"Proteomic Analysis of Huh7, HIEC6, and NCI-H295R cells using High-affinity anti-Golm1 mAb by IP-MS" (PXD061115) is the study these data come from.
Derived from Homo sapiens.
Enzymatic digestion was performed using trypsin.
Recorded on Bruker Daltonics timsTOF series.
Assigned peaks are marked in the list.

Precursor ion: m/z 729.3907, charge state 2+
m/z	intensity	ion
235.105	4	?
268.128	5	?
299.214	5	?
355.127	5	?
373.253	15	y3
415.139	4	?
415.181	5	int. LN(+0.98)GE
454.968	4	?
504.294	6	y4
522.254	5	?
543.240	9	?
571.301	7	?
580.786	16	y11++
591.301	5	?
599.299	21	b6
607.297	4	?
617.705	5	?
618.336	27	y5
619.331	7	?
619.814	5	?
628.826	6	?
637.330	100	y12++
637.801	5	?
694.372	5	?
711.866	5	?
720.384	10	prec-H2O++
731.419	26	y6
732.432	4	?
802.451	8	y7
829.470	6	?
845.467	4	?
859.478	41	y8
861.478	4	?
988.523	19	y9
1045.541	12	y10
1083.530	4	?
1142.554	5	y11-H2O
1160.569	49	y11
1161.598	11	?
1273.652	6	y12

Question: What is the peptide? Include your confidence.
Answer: ALLN(+0.98)GEGAINMVVR
Confidence: 0.99

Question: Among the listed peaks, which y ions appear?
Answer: y3, y4, y5, y6, y7, y8, y9, y10, y11 and y12.

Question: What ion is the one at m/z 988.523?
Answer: Assignment for m/z 988.523: y9, i.e. the last 9 residues (EGAINMVVR), charge 1+.

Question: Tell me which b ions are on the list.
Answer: b6.

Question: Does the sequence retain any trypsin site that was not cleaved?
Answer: No.